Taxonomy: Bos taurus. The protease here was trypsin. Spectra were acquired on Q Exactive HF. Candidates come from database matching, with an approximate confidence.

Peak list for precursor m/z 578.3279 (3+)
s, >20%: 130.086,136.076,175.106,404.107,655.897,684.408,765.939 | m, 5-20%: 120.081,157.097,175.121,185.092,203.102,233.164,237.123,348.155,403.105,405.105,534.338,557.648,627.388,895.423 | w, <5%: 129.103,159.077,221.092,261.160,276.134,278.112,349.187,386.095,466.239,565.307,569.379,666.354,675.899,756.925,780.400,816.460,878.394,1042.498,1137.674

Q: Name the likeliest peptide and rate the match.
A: TTYGGVSGTAIRPIALR (confidence 0.99)

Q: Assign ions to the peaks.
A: internal GV-CO 129.103, imm(Y) 136.076, internal GV 157.097, internal GT 159.077, a(2) 175.106, y(1) 175.121, b(2)-H2O 185.092, b(2) 203.102, internal YG 221.092, internal YGG 278.112, b(3)-H2O 348.155, y(10)^2+ 534.338, y(5) 569.379, y(12)^2+ 627.388, y(13)^2+ 655.897, y(14)-NH3^2+ 675.899, y(14)^2+ 684.408, y(15)^2+ 765.939, y(16)^2+ 816.460, b(10) 895.423, y(11)-NH3 1137.674

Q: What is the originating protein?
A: Dihydropyrimidine dehydrogenase [NADP(+)] (DPYD, Q28007), residues 760 to 776.

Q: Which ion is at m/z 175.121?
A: The ion observed at m/z 175.121 is y(1). It represents the last residue (R), charge 1+.

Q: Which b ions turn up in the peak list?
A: b2 and b10.